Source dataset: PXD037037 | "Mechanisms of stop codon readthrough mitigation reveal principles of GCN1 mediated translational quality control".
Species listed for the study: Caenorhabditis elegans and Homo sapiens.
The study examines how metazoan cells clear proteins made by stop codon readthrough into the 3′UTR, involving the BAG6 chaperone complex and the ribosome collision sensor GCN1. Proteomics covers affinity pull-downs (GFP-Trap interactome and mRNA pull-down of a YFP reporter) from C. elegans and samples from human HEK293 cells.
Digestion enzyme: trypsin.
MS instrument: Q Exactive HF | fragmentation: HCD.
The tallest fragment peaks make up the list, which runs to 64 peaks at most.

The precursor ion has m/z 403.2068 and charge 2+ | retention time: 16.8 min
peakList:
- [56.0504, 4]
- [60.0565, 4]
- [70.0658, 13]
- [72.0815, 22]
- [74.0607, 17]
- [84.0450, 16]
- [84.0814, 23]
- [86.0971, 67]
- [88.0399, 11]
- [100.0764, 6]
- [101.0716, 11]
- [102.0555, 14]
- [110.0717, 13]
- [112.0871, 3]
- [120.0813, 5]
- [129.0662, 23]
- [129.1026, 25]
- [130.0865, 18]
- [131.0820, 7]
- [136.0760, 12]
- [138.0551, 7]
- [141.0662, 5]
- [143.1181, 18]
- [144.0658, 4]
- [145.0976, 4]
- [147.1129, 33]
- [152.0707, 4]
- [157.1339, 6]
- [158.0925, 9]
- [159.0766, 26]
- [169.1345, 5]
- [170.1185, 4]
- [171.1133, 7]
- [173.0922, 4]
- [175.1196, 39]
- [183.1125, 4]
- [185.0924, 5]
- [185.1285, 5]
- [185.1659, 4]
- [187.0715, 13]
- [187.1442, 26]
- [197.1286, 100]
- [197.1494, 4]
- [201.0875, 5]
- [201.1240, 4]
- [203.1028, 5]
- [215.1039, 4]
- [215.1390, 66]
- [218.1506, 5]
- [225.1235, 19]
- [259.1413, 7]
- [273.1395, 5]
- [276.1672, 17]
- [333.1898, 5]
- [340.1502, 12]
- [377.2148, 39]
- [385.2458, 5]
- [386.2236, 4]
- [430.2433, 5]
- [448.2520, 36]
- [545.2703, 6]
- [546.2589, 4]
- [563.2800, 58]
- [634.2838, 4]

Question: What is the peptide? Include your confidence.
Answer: EIDATTR
Estimated confidence: near certain, 99%
Other candidates: -

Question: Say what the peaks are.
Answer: {"175.1196": "y1", "276.1672": "y2", "377.2148": "y3", "448.2520": "y4", "563.2800": "y5", "158.0925": "y1-NH3", "259.1413": "y2-NH3", "430.2433": "y4-H2O", "545.2703": "y5-H2O", "273.1395": "y5-H2O++", "225.1235": "b2-H2O", "340.1502": "b3-H2O", "102.0555": "a1", "215.1390": "a2", "145.0976": "internal AT-CO", "159.0766": "internal DA-CO", "173.0922": "internal AT", "185.0924": "internal TT-H2O", "187.0715": "internal DA", "203.1028": "internal TT", "74.0607": "Imm-T", "84.0450": "Imm-E-H2O", "86.0971": "Imm-L/I", "88.0399": "Imm-D", "112.0871": "Imm-R-NH3"}